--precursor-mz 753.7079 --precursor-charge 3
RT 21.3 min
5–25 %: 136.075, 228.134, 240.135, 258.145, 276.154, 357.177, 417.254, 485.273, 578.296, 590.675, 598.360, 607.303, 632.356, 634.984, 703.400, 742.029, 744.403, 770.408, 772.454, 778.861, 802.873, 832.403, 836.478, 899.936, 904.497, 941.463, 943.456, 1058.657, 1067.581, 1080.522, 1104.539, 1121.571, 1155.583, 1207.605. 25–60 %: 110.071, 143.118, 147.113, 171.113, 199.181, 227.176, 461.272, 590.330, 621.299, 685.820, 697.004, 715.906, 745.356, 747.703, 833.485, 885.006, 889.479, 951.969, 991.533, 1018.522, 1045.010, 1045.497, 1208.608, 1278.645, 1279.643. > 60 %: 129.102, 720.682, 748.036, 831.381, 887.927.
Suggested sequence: VAGEKLGN(+0.98)GNYHEWIEGKEK
Confidence: 0.99
Mods: deamidation on N8
Formula: C100H151N27O33
Theoretical neutral mass: 2258.0968 Da
Matched intensity: 65%
Bonds covered: 16 of 19
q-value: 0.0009
Observed mass: 2258.102 Da
Identified fragments:
imm(H): 110.071
y(1)-H2O: 129.102
imm(Y): 136.075
a(2): 143.118
y(1): 147.113
b(2): 171.113
b(3): 228.134
y(2)-H2O: 258.145
y(2): 276.154
b(4): 357.177
y(4): 461.272
b(5): 485.273
y(9)++: 578.296
b(6): 598.360
b(12)++: 621.299
b(13)++: 685.820
y(18)+++: 697.004
y(6): 703.400
y(19)+++: 720.682
y(12)++: 745.356
precursor-H2O+++: 747.703
precursor-NH3+++: 748.036
b(8): 770.408
b(14)++: 778.861
y(13)++: 802.873
y(14)++: 831.381
y(15)++: 887.927
y(7): 889.479
b(16)++: 899.936
b(10): 941.463
y(16)-NH3++: 943.456
y(16)++: 951.969
y(8): 1018.522
y(18)++: 1045.010
y(19)++: 1080.522
b(11): 1104.539
y(9): 1155.583

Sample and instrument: The sample analysed here came from Akkermansia muciniphila ATCC BAA-835. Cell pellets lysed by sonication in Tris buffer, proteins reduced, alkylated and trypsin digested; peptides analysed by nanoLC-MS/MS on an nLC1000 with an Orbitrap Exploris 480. Experimental condition: strain: MucT (ATCC BAA-835); material: cells; medium: basal medium; treatment: vehicle control; time: 21 h. Proteolytic enzyme: trypsin. Acquisition: HCD on Orbitrap Exploris 480.